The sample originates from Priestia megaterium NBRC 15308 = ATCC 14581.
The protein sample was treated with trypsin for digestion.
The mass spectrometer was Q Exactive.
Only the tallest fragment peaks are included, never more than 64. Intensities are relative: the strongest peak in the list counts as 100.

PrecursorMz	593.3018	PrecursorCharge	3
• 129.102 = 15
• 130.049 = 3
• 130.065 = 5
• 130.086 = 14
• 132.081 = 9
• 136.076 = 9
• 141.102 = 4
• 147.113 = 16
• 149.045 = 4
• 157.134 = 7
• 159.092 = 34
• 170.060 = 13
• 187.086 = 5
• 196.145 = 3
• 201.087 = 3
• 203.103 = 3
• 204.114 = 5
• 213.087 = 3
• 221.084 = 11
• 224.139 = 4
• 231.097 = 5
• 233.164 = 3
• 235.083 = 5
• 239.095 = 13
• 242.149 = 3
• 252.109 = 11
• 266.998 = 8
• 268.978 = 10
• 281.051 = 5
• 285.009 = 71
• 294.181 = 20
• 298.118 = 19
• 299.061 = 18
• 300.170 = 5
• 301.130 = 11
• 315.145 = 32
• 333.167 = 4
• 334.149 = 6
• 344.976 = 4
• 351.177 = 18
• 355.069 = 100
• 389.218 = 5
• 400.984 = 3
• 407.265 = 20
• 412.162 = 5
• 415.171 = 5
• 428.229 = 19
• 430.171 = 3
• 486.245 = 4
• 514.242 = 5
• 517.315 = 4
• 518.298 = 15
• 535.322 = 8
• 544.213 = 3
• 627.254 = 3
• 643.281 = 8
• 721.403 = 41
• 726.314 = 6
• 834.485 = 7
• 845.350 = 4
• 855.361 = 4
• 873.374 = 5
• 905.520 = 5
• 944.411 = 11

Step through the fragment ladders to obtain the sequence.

The precursor's neutral mass is 1776.884 Da, given m/z 593.3018 and charge 3+.

Reading from the C-terminal end, the y series starts at water plus a proton (19.018):
y1 147.113: +128.095 = K
y2 294.181: +147.068 = F
y3 407.265: +113.084 = L/I
y4 535.322: +128.057 = Q
y5 721.403: +186.081 = W
y6 834.485: +113.082 = L/I
y7 905.520: +71.035 = A
The whole peptide (MH+) lies 872.37 above the last y ion, matching residues not identified by this step

b series, read from the N-terminus, beginning at a proton (1.007):
b? 351.177: +350.170 = residues not identified by this step
b? 514.242: +163.065 = Y
b? 643.281: +129.039 = E
b? 873.374: +230.093 = a gap, perhaps E + T, or M + V
b? 944.411: +71.037 = A

So far the sequence reads (350.170 Da)YE(230.093 Da)ALWQLFK, with masses in place of the unread parts. L is written for L/I.

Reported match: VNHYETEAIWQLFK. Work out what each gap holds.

The gap of 350.170 is VNH, calculated 350.170.
The gap of 230.093 is TE, calculated 230.090.
The peptide's calculated mass is 1776.884 Da.

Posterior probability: 0.99
What each peak is: 721.40 [y5], 159.09 [imm. W], 407.27 [y3], 294.18 [y2], 428.23 [int(IWQ)], 351.18 [b3], 147.11 [y1], 129.10 [y1-H2O], 518.30 [y4-NH3], 130.09 [y1-NH3], 944.41 [b8], 136.08 [imm. Y], 535.32 [y4], 643.28 [b5], 834.49 [y6], 726.31 [b6-H2O], 334.15 [b3-NH3], 412.16 [int(HYE-H2O)], 873.37 [b7], 514.24 [b4], 415.17 [int(NHY)], 905.52 [y7], 389.22 [int(QLF)], 486.25 [a4], 517.32 [y4-H2O], 333.17 [b3-H2O], 855.36 [b7-H2O], 544.21 [int(NHYE)], 430.17 [int(HYE)]